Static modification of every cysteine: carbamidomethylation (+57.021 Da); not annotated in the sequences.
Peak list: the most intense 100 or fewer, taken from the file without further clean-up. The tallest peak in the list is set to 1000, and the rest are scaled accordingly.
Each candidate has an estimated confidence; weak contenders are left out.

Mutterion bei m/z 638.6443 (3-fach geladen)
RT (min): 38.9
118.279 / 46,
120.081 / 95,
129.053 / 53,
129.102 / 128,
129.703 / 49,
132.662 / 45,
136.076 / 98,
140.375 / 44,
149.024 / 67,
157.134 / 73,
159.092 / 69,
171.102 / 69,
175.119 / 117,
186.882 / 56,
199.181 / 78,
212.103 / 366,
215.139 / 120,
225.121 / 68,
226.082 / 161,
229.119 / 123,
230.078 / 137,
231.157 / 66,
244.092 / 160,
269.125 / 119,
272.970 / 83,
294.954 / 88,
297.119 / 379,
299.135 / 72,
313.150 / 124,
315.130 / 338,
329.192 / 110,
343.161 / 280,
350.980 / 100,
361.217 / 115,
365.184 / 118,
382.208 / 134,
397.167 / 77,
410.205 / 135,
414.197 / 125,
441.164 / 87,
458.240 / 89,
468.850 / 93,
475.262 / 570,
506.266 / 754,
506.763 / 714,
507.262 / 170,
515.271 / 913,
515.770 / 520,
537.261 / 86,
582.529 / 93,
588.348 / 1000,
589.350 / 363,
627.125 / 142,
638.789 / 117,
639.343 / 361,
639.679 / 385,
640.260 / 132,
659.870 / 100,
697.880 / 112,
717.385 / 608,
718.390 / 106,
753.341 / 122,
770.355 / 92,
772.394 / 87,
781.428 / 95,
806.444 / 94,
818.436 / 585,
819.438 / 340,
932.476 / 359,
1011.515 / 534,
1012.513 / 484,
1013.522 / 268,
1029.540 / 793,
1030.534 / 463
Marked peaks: 175.119 [y1] | 212.103 [int. PN] | 226.082 [b2-H2O] | 229.119 [int. LN[+0.9840]] | 230.078 [int. N[+0.9840]N] | 244.092 [b2] | 297.119 [b3-H2O] | 313.150 [int. PNT] | 315.130 [b3] | 343.161 [int. LN[+0.9840]N] | 361.217 [y3] | 410.205 [b4-H2O] | 414.197 [int. NALN[+0.9840]] | 458.240 [y4-NH3] | 475.262 [y4] | 506.266 [y9-H2O²⁺] | 506.763 [y9-H2O²⁺ 13C] | 507.262 [y9-H2O²⁺ 13C2] | 515.271 [y9²⁺] | 515.770 [y9²⁺ 13C] | 588.348 [y5] | 589.350 [y5 13C] | 640.260 [b6-NH3] | 717.385 [y6] | 718.390 [y6 13C] | 753.341 [b7-NH3] | 770.355 [b7] | 818.436 [y7] | 819.438 [y7 13C] | 932.476 [y8] | 1011.515 [y9-H2O] | 1012.513 [y9-H2O 13C] | 1013.522 [y9-H2O 13C2] | 1029.540 [y9]
Assignment: ENALN[+0.9840]NLDPNTELNVSR
Reliability: 65%
Also possible: ENALNN[+0.9840]LDPNTELNVSR [30%]
Source protein: Dystrobrevin alpha (DTNA, Q9Y4J8)
Position in protein: 64-80
Organism: Homo sapiens
Neutral mass: 1912.911 Da

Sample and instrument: Material from Homo sapiens was analysed. Protease: trypsin. Method used for fragmentation: HCD.